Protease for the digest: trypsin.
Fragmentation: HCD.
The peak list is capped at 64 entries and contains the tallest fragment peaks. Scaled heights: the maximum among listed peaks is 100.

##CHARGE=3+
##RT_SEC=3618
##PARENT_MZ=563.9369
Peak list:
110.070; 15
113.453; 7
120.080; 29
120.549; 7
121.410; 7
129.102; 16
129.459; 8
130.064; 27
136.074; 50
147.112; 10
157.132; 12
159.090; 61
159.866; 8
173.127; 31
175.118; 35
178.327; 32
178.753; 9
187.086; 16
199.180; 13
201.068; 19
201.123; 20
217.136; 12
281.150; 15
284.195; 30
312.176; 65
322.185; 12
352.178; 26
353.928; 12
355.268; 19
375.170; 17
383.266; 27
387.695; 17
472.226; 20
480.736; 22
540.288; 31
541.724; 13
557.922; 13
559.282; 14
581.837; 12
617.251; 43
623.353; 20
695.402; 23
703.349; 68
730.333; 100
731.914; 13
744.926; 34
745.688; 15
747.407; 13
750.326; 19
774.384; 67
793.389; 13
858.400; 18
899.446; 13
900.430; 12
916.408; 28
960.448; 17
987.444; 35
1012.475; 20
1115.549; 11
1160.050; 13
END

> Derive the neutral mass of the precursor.
The calculation (m/z − 1.00728) × 3 returns 1688.789 Da.

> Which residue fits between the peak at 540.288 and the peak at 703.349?
The interval measures 163.061 and matches tyrosine (Y), residue mass 163.063.

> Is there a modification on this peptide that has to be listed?
No, nothing to report.

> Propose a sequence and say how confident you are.
#1 ERSDEIWAYLDHR | 0.99

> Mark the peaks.
110.070 immonium H
136.074 immonium Y
159.090 immonium W
175.118 y1
312.176 y2
352.178 y5++
387.695 y6++
472.226 y7-NH3++
480.736 y7++
540.288 y4
617.251 b5
703.349 y5
730.333 b6
774.384 y6
916.408 b7
987.444 b8

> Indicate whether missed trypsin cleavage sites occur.
The sequence shows 1: after R2.

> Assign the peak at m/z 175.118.
m/z 175.118 is labelled y1, which refers to the last residue (R), charge 1+.

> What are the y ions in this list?
y1, y2, y4, y5, y6 and y7.

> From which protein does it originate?
glutathione-specific gamma-glutamylcyclotransferase (AAT19DRAFT_11670, A0A2S9ZW84, Rhodotorula toruloides), residues 90 to 102 (shared; other genes: 2).